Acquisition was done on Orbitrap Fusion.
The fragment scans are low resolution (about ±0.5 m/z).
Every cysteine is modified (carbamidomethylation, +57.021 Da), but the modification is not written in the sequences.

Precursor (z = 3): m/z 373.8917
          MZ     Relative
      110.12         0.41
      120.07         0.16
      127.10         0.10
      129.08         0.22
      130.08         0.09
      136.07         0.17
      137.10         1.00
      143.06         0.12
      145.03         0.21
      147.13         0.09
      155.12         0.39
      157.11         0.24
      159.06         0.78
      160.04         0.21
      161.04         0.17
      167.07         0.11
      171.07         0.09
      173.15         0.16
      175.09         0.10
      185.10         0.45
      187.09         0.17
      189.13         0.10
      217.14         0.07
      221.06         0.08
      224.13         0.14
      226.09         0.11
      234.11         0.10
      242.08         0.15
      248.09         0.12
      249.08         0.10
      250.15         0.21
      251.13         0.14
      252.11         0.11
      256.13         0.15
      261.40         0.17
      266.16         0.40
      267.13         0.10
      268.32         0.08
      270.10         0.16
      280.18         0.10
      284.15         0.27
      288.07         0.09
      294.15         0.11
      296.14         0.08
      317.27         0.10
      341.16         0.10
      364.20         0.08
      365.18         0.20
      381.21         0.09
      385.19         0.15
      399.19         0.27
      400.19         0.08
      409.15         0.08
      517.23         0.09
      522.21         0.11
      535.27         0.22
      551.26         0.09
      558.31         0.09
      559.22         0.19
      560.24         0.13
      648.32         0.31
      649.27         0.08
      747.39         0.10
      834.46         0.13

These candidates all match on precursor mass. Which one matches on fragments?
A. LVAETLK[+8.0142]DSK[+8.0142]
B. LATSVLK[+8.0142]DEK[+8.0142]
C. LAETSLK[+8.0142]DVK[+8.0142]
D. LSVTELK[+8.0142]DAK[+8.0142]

B = LATSVLK[+8.0142]DEK[+8.0142]. Count the b and y ions that match: 3 for A, 10 for B, 2 for C and 5 for D.

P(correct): 99%
Annotation: y1-H2O at 137.10; b2 at 185.10; y2-H2O at 266.16; y1 at 155.12; y5 at 648.32; y2 at 284.15; y3 at 399.19; a2 at 157.11; y4 at 535.27; y7 at 834.46; b2-H2O at 167.07; y6 at 747.39; y3-H2O at 381.21; y4-H2O at 517.23; y5 isotope at 649.27; y3 isotope at 400.19; y5 3+ at 217.14